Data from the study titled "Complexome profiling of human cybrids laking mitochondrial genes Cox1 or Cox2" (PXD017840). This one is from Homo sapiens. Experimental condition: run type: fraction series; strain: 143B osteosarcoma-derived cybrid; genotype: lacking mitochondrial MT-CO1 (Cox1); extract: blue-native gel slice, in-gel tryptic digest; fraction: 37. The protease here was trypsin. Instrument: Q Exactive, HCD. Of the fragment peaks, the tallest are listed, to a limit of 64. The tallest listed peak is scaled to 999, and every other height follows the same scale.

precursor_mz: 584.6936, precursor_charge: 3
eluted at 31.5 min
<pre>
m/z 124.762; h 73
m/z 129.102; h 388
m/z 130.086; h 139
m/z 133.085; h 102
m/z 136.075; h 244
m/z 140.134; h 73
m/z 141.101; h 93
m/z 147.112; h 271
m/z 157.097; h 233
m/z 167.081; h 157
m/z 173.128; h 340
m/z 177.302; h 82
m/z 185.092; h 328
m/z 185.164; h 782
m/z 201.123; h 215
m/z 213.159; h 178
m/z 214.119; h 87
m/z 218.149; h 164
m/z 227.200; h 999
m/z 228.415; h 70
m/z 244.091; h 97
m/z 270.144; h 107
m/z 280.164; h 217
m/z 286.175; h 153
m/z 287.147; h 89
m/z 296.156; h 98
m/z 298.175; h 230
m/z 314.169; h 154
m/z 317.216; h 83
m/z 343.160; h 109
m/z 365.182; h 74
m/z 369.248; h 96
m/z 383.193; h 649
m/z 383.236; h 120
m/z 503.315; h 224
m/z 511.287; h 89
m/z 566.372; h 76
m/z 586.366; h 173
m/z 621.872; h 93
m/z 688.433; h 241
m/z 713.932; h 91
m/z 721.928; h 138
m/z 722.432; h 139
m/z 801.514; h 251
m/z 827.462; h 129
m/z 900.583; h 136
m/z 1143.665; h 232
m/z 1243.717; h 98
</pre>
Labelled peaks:
m/z 147.112: y1
m/z 218.149: y2
m/z 317.216: y3
m/z 503.315: y5
m/z 688.433: y6
m/z 801.514: y7
m/z 900.583: y8
m/z 1143.665: y10
m/z 621.872: y11++
m/z 721.928: y13++
m/z 213.159: b2
m/z 129.102: y1-H2O
m/z 130.086: y1-NH3
m/z 201.123: y2-NH3
m/z 185.164: a2
m/z 280.164: int LPS-H2O
m/z 286.175: int SVV
m/z 298.175: int LPS
m/z 343.160: int VNE
m/z 511.287: int PSIVN
m/z 722.432: y13++ isotope
Proposed sequence: VLPSIVNEVLK[+57.0215]SVVAK
Estimated probability: 90%
Mods: carbamidomethylation on K11
Chemical formula: C80H142N20O23
Mass error: +1.9 ppm
Share of listed intensity explained: 48%
Backbone bonds with an ion: 11 of 15
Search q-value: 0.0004
Source protein: Prohibitin-2 (PHB2, Q99623)
Observed mass: 1751.059 Da
Residues the ladder does not order: V1-L2, S4-I5, N7-E8, S12-V13